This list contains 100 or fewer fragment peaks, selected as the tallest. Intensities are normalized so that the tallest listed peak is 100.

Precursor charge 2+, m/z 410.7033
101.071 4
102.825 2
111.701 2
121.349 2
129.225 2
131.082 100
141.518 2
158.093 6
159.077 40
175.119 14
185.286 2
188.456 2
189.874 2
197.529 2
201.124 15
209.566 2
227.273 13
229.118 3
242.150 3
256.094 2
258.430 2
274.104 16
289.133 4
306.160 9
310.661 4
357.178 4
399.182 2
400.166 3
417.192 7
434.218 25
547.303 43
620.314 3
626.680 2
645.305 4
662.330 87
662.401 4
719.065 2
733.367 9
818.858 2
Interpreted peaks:
  101.071 imm. Q
  131.082 a2
  158.093 y1-NH3
  159.077 b2
  175.119 y1
  201.124 internal-DI-CO
  229.118 internal-DI
  242.150 internal-IQ
  256.094 b3-H2O
  274.104 b3
  289.133 y2-NH3
  306.160 y2
  357.178 internal-DIQ
  417.192 y3-NH3
  434.218 y3
  547.303 y4
  645.305 y5-NH3
  662.330 y5
  733.367 y6
Sequences that fit:
1) SADIQMR | very high
Modifications: none; Monoisotopic mass: 819.3909 Da; Mass error: +1.4 ppm; Backbone bonds with an ion: 6 of 6; Measured neutral mass: 819.392 Da; Residues whose order the peaks leave open: none

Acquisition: Peptides were produced with trypsin as the protease. Fragmentation was carried out by HCD.